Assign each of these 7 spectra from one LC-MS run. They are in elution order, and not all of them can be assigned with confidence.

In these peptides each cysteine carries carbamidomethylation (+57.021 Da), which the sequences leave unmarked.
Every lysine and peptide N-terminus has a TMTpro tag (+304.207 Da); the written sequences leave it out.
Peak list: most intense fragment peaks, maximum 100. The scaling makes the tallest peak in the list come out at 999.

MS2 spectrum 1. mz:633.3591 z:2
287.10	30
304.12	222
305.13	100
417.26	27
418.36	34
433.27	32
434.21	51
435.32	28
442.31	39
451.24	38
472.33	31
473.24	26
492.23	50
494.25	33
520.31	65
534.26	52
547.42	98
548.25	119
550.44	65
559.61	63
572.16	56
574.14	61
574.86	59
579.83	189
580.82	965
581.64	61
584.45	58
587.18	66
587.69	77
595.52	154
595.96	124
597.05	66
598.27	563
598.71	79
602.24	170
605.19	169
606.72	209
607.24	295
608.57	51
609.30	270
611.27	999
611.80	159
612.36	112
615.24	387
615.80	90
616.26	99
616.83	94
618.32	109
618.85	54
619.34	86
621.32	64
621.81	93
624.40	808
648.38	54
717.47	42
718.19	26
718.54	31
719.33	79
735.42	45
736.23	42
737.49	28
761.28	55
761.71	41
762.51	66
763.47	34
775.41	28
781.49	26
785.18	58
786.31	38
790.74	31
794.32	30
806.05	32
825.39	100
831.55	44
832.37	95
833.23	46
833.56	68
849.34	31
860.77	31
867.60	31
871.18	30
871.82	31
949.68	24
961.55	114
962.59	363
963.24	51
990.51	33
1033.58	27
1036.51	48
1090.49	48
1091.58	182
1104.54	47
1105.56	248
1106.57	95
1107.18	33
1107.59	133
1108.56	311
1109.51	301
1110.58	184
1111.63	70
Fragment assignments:
mz,ion
304.12,y2 +ER
433.27,y3 +E
831.55,y7
434.21,b1 +E
547.42,b2 +L
648.38,b3 +T
832.37,b5 +IA
961.55,b6 +E
1090.49,b7 +E
287.10,y2-NH3
833.23,b5 13C
First choice: ELTIAEER with an M+1 precursor
How sure: 45%
Other possibilities: RSLTAEER (25%)
The fragments do not clearly separate these candidates.
Neutral mass: 1264.704 Da (M+1 peak)

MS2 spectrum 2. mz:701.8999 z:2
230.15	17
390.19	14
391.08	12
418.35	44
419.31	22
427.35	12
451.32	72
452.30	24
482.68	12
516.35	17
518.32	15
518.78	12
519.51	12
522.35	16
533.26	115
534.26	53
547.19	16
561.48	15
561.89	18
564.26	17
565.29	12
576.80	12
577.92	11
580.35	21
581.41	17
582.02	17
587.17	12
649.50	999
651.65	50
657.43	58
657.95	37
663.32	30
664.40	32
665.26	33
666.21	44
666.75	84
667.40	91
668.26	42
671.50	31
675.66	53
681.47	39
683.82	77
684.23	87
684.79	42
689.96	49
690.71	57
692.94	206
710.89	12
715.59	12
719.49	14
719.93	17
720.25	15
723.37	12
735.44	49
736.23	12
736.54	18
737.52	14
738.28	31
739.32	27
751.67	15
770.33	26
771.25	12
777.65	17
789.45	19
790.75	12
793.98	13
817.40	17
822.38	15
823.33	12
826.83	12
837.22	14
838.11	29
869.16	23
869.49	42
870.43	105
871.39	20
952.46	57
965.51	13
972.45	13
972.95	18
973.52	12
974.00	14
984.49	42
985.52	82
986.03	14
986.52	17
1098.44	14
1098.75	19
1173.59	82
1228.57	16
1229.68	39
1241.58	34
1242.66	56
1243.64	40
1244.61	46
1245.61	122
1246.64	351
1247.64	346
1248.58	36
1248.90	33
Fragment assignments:
mz,ion
451.32,y1 +K
580.35,y2 +E
667.40,y3 +S
869.49,y5 +MA
984.49,y6 +D
418.35,b1 +L
533.26,b2 +D
664.40,b3 +M
735.44,b4 +A
452.30,y1 13C
534.26,b2 13C
668.26,y3 13C
First choice: LDMASEK with an M+1 precursor
How sure: 98%
Other possibilities: none found
Mods: only the fixed ones
Molecular formula: C48[13C]14H106N10[15N]4O19S
Neutral mass: 1401.785 Da (M+1 peak)
Order not shown by the fragments: none

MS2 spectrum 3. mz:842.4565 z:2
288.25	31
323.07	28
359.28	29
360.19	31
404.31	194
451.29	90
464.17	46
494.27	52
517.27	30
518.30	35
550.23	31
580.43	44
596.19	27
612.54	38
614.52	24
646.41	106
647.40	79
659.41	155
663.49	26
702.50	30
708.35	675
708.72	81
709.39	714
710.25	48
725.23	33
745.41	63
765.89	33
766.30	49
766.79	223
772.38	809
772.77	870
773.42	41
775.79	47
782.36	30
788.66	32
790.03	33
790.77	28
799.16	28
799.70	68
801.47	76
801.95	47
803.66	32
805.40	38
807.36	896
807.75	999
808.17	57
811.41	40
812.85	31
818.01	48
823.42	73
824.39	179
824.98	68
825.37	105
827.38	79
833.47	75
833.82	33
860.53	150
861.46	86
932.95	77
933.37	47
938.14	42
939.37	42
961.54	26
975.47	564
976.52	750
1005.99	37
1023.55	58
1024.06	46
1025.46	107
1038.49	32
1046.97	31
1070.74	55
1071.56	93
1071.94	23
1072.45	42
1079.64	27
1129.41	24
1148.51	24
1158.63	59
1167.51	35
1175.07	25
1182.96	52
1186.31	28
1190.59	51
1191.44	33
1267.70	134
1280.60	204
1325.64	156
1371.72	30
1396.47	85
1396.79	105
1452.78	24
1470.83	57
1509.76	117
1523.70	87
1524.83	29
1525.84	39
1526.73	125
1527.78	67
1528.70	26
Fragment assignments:
mz,ion
359.28,y3 +LAR
708.35,y6 +PHD
823.42,y7 +D
404.31,b1 +V
517.27,b2 +L
646.41,b3 +E
745.41,b4 +V
860.53,b5 +D
975.47,b6 +D
805.40,y7-H2O
1148.51,y10-H2O
861.46,b5 13C
First choice: VLEVDDPHDLAR with an M+1 precursor
How sure: 80%
Other possibilities: none found
Neutral mass: 1682.898 Da (M+1 peak)

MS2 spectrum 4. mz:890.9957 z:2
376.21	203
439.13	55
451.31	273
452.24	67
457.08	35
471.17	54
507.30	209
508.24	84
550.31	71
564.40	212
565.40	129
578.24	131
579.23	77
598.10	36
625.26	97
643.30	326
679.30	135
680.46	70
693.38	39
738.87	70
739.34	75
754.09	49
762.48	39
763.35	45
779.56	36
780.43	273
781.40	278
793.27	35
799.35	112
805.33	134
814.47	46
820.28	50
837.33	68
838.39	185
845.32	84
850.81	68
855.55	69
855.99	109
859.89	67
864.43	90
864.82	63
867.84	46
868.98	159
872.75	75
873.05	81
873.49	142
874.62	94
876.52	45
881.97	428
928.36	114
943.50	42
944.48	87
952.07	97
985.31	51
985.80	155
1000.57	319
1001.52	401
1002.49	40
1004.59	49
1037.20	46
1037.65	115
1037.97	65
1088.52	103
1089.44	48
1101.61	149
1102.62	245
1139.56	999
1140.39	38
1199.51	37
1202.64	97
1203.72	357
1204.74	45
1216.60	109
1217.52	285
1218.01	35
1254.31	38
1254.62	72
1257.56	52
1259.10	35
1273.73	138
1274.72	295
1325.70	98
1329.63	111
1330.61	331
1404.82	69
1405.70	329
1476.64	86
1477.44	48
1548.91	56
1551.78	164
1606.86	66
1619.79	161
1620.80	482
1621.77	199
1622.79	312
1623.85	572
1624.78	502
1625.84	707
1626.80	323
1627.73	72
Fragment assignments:
mz,ion
451.31,y1 +K
564.40,y2 +L
693.38,y3 +E
943.50,y5 +YS
1000.57,y6 +G
1101.61,y7 +T
1202.64,y8 +T
1273.73,y9 +A
1404.82,y10 +M
376.21,b1 +A
507.30,b2 +M
578.24,b3 +A
679.30,b4 +T
837.33,b6 +TG
1216.60,b9 +YSE
1329.63,b10 +L
550.31,a3
780.43,y4 or b5
881.97,p-H2O 2+
452.24,y1 13C
508.24,b2 13C
680.46,b4 13C
First choice: AMATTGYSELK with an M+1 precursor
How sure: 99%
Other possibilities: none found
Mods: only the fixed ones
Molecular formula: C66[13C]14H132N14[15N]4O24S
Neutral mass: 1779.977 Da (M+1 peak)
Order not shown by the fragments: Y7-S8

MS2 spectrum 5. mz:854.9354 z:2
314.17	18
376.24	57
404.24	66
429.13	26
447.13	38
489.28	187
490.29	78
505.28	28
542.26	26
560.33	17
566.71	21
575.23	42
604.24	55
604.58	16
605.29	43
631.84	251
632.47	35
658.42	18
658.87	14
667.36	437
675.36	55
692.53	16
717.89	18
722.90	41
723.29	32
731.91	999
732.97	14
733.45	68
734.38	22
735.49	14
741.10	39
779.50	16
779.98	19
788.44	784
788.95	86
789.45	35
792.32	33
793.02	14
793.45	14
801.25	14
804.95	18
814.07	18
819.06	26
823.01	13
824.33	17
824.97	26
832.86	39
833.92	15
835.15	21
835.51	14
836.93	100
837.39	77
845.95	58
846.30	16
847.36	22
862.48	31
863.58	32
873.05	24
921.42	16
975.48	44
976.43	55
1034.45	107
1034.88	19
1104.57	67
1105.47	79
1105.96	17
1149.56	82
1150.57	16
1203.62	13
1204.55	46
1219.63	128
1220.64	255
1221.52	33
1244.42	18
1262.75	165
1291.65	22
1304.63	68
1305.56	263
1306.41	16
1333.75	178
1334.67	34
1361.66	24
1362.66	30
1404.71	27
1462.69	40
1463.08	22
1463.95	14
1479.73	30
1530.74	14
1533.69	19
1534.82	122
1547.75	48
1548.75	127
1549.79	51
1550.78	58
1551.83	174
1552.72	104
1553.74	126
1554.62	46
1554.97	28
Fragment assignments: no assignments
First choice: no confident match
Neutral mass: 1707.856 Da

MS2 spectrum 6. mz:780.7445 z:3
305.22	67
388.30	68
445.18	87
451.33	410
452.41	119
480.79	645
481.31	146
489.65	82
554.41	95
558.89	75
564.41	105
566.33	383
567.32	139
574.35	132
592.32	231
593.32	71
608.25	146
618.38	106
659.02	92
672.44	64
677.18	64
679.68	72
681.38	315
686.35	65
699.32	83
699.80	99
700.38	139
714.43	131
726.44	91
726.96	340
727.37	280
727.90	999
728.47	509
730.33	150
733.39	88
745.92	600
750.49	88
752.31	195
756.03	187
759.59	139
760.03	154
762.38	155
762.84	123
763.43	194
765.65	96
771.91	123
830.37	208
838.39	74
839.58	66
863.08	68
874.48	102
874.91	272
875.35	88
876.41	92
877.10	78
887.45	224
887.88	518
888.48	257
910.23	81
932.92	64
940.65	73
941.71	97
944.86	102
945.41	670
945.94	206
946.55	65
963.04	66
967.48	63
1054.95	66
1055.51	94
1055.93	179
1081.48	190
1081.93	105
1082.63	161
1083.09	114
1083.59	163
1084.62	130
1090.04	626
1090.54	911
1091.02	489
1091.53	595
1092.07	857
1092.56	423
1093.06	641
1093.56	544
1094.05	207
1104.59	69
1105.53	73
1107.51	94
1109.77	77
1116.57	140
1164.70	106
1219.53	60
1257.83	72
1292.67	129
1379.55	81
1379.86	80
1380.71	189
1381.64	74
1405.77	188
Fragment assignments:
mz,ion
451.33,y1 +K
566.33,y2 +D
681.38,y3 +D
941.71,y5 +FI
1104.59,y6 +Y
1379.55,y8 +FQ
874.91,y11 2+ +RPD
967.48,y13 2+ +AD
592.32,b3 +TAD
480.79,b6 2+ +RPD
1107.51,b7 +F
554.41,b7 2+
618.38,b8 2+ +Q
699.80,b9 2+ +Y
830.37,b11 2+ +FI
887.88,b12 2+ +D
945.41,b13 2+ +D
574.35,b3-H2O
730.33,b4-H2O
1380.71,b9-H2O
564.41,a3
452.41,y1 13C
567.32,y2 13C
593.32,b3 13C
First choice: TADRPDFQYFIDDK with an M+1 precursor
How sure: 98%
Other possibilities: none found
Mods: only the fixed ones
Molecular formula: C94[13C]14H161N21[15N]4O32
Neutral mass: 2339.212 Da (M+1 peak)
Order not shown by the fragments: A2-D3, R4-D6, F10-I11

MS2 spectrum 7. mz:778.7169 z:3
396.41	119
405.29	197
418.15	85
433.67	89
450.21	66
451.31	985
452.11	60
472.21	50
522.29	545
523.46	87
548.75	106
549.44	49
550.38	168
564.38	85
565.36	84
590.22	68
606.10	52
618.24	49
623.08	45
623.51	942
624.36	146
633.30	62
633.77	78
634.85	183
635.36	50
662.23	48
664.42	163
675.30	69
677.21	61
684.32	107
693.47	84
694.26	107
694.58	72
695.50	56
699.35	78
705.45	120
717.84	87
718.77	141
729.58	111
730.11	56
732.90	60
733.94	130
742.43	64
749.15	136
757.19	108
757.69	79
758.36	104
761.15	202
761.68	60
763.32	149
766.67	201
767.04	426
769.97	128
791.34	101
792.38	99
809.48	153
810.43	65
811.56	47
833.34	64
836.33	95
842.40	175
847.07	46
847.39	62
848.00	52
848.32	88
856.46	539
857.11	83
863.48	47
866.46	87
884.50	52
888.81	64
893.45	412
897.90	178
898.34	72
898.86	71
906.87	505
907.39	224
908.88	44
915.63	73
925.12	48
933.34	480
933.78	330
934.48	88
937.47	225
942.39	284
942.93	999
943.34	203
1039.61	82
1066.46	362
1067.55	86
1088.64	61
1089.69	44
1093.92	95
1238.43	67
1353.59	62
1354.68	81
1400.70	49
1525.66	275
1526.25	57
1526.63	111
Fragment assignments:
mz,ion
451.31,y1 +K
522.29,y2 +A
623.51,y3 +T
809.48,y4 +W
548.75,y7 2+ +DN[Deamidated]G
634.85,y9 2+ +GD
699.35,y10 2+ +E
418.15,b1 +L
694.26,b3 +FE
937.47,b6 +DGA
1066.46,b7 +E
1238.43,b9 +GD
1353.59,b10 +D
856.46,b13 2+ +N[Deamidated]GW
906.87,b14 2+ +T
942.39,b15 2+ +A
847.39,b13-H2O 2+
897.90,b14-H2O 2+
933.34,b15-H2O 2+
405.29,y4 2+ or b4 2+
763.32,y12 2+ or b12 2+
866.46,y5 or b5
1525.66,y12 or b12
452.11,y1 13C
523.46,y2 13C
624.36,y3 13C
810.43,y4 13C
1067.55,b7 13C
First choice: LFEDGAEGDDN[Deamidated]GWTAK
How sure: 90%
Other possibilities: none found
Mods: deamidation on N11
Molecular formula: C90[13C]14H154N20[15N]4O36
Neutral mass: 2333.129 Da
Order not shown by the fragments: F2-E3, D4-A6, G8-D9, N11-G12

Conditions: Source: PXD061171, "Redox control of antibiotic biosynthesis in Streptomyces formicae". The sample is from Streptomyces formicae. Sample details: material: whole-cell biomass; medium: SFM agar; time: 5 days growth. Cleavage enzyme: trypsin. Acquisition: CID on Orbitrap Eclipse. The fragment scans are low resolution (about ±0.5 m/z).